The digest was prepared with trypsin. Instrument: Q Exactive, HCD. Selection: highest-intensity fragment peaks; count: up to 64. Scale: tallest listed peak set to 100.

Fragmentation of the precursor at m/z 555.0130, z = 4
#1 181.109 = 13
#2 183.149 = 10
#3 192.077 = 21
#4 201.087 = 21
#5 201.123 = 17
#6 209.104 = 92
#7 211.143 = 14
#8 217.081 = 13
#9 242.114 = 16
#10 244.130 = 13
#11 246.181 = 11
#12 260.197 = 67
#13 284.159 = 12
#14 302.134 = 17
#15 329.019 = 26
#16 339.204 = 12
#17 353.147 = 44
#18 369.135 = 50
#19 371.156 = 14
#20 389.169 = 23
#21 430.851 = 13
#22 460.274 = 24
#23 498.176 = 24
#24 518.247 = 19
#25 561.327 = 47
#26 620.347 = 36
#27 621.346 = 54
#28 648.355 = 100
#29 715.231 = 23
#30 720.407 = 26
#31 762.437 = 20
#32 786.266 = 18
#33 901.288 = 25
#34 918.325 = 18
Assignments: {"260.197": "y2 +IK", "460.274": "y4 +AE", "561.327": "y5 +T", "648.355": "y6 +S", "209.104": "b2 +AH", "369.135": "b3 +C[Carbamidomethyl]", "498.176": "b4 +E", "715.231": "b6 +C[Carbamidomethyl]G", "786.266": "b7 +A", "901.288": "b8 +D", "181.109": "a2", "201.087": "internal-AE", "201.123": "internal-LS", "244.130": "internal-DK", "302.134": "internal-TAE", "389.169": "internal-STAE"}
Peptide: AHC[Carbamidomethyl]EC[Carbamidomethyl]GADKINAELSTAEIK
Match probability: 0.99
Monoisotopic mass: 2216.0202 Da; Error: +1.2 ppm; Backbone bonds with an ion: 10 of 19